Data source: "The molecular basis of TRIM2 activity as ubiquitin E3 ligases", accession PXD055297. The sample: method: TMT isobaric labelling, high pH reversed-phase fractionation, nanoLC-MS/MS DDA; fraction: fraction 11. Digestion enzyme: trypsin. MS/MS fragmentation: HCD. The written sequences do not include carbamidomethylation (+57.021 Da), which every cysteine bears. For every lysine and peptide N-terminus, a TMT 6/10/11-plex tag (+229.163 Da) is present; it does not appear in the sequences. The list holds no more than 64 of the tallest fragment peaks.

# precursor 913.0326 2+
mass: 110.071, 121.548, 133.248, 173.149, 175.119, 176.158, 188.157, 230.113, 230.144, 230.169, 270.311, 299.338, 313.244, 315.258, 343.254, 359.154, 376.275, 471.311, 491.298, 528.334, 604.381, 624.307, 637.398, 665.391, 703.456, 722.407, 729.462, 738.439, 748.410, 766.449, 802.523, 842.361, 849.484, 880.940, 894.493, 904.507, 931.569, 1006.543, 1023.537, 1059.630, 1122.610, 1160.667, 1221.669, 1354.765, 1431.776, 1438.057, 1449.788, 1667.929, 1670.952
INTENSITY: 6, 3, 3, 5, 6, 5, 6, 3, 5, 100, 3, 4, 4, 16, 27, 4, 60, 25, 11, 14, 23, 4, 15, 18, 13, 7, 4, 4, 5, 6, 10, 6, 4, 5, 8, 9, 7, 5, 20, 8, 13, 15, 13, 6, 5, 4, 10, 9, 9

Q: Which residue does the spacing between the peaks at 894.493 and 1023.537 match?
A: The separation is 129.044, consistent with glutamate (E) at residue mass 129.043.

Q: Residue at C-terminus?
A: Lysine, symbol K.

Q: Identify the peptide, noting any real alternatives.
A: LQGHTQEVVLDK
Probability: 0.99

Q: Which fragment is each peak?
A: 376.275 is y(1) | 491.298 is y(2) | 604.381 is y(3) | 703.456 is y(4) | 802.523 is y(5) | 931.569 is y(6) | 1059.630 is y(7) | 1160.667 is y(8) | 1354.765 is y(10) | 343.254 is b(1) | 471.311 is b(2) | 528.334 is b(3) | 665.391 is b(4) | 766.449 is b(5) | 894.493 is b(6) | 1023.537 is b(7) | 1122.610 is b(8) | 1221.669 is b(9) | 1449.788 is b(11) | 1431.776 is b(11)-H2O | 315.258 is a(1) | 637.398 is a(4) | 904.507 is precursor-NH3^2 | 230.113 is int. TQ | 359.154 is int. TQE | 110.071 is immonium H | 230.169 is cleaved tag

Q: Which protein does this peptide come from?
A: Pumilio homolog 3 (Pum3, Q8BKS9, Mus musculus), residues 493 to 504.

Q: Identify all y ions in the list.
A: y1, y2, y3, y4, y5, y6, y7, y8 and y10.

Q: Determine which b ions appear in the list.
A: b1, b2, b3, b4, b5, b6, b7, b8, b9 and b11.